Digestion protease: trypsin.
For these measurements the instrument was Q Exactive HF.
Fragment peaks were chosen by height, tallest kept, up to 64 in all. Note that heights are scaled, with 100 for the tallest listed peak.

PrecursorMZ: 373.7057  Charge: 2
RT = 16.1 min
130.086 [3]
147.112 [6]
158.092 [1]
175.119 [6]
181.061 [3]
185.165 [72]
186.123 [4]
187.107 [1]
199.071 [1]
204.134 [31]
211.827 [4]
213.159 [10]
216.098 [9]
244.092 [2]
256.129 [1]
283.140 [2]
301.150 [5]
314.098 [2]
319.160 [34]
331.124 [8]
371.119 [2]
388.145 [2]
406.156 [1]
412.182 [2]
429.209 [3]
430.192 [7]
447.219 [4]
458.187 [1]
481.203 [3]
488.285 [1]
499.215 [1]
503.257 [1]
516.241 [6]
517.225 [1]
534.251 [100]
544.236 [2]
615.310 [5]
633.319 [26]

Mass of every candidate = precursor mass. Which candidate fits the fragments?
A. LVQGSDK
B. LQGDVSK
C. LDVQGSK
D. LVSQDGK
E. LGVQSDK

Candidate D. The b and y ion matches total 4 for A, 2 for B, 2 for C, 7 for D and 2 for E.

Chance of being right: 99%
Explained peaks:
* 130.086 = y1-17
* 147.112 = y1
* 185.165 = a2
* 186.123 = y2-18
* 187.107 = y2-17
* 204.134 = y2
* 213.159 = b2
* 216.098 = SQ internal
* 244.092 = QD internal
* 301.150 = y3-18
* 319.160 = y3
* 331.124 = SQD internal
* 388.145 = SQDG internal
* 429.209 = y4-18
* 430.192 = y4-17
* 447.219 = y4
* 516.241 = y5-18
* 517.225 = y5-17
* 534.251 = y5
* 615.310 = y6-18
* 633.319 = y6